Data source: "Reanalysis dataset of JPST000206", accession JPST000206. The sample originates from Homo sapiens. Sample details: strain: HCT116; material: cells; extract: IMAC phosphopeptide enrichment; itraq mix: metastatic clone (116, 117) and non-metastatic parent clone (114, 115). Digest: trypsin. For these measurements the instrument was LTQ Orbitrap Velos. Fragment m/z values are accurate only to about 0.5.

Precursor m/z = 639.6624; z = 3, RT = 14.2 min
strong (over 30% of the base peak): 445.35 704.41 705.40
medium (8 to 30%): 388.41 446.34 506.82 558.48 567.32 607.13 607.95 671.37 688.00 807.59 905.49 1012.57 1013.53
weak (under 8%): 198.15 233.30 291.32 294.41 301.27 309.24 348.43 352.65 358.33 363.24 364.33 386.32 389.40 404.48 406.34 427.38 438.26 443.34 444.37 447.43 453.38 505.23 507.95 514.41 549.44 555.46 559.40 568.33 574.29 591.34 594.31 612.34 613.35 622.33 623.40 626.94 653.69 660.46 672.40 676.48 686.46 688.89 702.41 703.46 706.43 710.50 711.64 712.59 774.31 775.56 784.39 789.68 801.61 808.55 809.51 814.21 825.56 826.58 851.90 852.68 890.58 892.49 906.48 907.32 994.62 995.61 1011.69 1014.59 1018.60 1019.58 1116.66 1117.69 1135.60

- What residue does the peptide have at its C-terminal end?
  Lysine (K).

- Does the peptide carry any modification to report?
  Yes, the peptide has an iTRAQ 4-plex tag on the N-terminus, phosphorylation on S11 and an iTRAQ 4-plex tag on K14.

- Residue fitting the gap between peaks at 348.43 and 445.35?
  gap=96.92; residue=proline (P); residue mass=97.05

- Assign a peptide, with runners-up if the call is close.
  [iTRAQ4plex]-RHEHPPNPPVS[Phospho]PGK[iTRAQ4plex] (prob. 99%)

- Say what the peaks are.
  [(291.32, "y1"), (348.43, "y2"), (404.48, "y7-H3PO4²⁺"), (438.26, "b2"), (444.37, "y7-H2O²⁺"), (445.35, "y3"), (446.34, "y3+i"), (453.38, "y7²⁺"), (506.82, "b7²⁺"), (514.41, "y4-H3PO4"), (555.46, "b8²⁺"), (558.48, "y10-H3PO4²⁺"), (567.32, "b3"), (568.33, "b3+i"), (613.35, "y5-H3PO4"), (686.46, "b4-H2O"), (688.00, "b11-H3PO4²⁺"), (704.41, "b4"), (705.40, "b4+i"), (710.50, "y6-H3PO4"), (711.64, "y6-H3PO4+i"), (807.59, "y7-H3PO4"), (905.49, "y7"), (906.48, "y7+i"), (1012.57, "b7"), (1013.53, "b7+i")]